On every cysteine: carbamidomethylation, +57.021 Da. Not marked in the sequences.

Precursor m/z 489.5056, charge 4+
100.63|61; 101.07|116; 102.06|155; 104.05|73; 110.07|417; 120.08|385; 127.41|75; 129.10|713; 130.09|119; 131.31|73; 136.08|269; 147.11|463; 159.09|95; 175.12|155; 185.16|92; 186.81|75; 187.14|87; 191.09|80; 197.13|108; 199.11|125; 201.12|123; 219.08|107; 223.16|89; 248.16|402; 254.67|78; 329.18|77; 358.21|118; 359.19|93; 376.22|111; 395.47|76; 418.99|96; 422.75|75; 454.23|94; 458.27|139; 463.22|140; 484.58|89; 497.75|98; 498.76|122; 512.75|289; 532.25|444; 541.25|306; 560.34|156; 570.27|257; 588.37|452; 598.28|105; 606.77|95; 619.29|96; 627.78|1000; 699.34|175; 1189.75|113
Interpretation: SRPKDDPEVDDLVLQTK - confident, 99%
Modified residues: none
Molecular formula: C83H139N23O31
Theoretical neutral mass: 1954.0007 Da
Precursor mass error: -3.8 ppm
Intensity explained: 48%
Backbone bonds with an ion: 9 of 16
Source protein: Tyrosine-protein kinase BAZ1B (Baz1b, Q9Z277)
Measured neutral mass: 1953.993 Da
Stretches of unproven order: S1-D6, P7-E8, V13-L14
Interpreted peaks: y1 +K (147.11) | y2 +T (248.16) | y3 +Q (376.22) | y5 +VL (588.37) | b6 (699.34) | b8^2+ +PE (463.22) | b9^2+ +V (512.75) | b10^2+ +D (570.27) | b11^2+ +D (627.78) | y1-H2O (129.10) | y1-NH3 (130.09) | y3-H2O (358.21) | Q immonium (101.07) | E immonium (102.06)

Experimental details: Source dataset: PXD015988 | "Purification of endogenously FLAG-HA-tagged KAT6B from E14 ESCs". This sample is of Mus musculus origin. Experimental condition: strain: E14 embryonic stem cells; material: nuclear extract; genotype: endogenous N-terminal FLAG-HA-tagged Kat6b; treatment: FLAG affinity purification, bait KAT6B; extract: anti-FLAG pull-down eluate, in-gel trypsin digest. Proteins were cut into peptides with trypsin. How were the spectra acquired? On Orbitrap Fusion Lumos, using HCD.